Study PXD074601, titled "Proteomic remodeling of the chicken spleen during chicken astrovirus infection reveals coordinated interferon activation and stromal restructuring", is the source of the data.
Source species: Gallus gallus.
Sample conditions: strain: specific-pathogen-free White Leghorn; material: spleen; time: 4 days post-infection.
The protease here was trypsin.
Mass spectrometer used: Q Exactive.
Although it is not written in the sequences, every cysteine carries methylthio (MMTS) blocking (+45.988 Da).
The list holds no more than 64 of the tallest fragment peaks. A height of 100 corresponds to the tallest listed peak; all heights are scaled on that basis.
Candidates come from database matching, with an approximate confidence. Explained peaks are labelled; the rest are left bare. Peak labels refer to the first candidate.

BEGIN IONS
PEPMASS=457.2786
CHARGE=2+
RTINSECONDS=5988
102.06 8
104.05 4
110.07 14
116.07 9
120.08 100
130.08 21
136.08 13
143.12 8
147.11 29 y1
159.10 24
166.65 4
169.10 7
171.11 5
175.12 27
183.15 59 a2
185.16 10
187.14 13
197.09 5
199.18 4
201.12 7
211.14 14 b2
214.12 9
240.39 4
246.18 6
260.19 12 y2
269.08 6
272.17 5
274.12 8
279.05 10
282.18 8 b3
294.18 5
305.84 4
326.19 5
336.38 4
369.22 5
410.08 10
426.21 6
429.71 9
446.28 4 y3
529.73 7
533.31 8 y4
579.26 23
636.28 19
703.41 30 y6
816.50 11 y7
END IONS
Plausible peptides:
#1 PIAVSWLK (secure)
Modifications: none; Elemental formula: C45H72N10O10; Calculated mass: 912.5433 Da; Error: -0.7 ppm; Share of listed intensity explained: 29%; Cleavages seen: 7 of 7; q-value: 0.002; Residues the ladder does not order: none